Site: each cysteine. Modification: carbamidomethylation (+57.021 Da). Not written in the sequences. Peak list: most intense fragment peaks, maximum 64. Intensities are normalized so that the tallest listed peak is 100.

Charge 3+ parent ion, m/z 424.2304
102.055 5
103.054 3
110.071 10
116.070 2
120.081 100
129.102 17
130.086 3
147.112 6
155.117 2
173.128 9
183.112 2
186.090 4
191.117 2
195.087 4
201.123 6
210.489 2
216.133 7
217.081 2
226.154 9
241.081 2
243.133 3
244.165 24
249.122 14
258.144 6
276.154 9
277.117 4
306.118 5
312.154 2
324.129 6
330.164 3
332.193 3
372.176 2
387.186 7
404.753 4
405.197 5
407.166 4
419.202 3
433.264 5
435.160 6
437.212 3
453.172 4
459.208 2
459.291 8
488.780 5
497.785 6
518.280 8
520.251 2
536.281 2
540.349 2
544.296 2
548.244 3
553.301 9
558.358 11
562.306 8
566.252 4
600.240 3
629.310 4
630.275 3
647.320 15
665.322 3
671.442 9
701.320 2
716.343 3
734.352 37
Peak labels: 147.112 y1 +K, 244.165 y2 +P, 459.291 y4 +SK, 558.358 y5 +V, 671.442 y6 +L, 404.753 y7++ +H, 433.264 y8++ +G, 497.785 y9++ +E, 332.193 y9+++, 562.306 y10++ +E, 277.117 b2 +FE, 600.240 b5 +EGH, 129.102 y1-H2O, 130.086 y1-NH3, 226.154 y2-H2O, 540.349 y5-H2O, 488.780 y9-H2O++, 553.301 y10-H2O++, 249.122 a2, 195.087 internal GH, 216.133 internal SK, 306.118 internal EGH-H2O, 324.129 internal EGH, 437.212 internal EGHL, 453.172 internal EEGH, 102.055 immonium E, 110.071 immonium H, 120.081 immonium F
Best match: FEEGHLVSKPK, probability 99%
Elemental formula: C58H91N15O17
Calculated monoisotopic mass: 1269.6717 Da
Explained intensity: 63%
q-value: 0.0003
Neutral mass: 1269.669 Da
Peptide ends: one end was not made by the enzyme
Residues whose order the peaks leave open: S8-K9

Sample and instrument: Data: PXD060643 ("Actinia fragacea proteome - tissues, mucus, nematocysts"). Sample species: Actinia fragacea. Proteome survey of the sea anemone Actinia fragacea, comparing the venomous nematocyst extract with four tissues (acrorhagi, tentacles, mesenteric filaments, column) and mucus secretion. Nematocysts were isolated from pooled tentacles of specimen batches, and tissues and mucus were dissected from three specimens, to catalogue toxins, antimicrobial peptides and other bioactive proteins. Experimental condition: extract: SDT buffer protein extract, trypsin digest. Proteins were subjected to digestion with trypsin. Peptides were fragmented with HCD and the spectra were recorded on Q Exactive HF.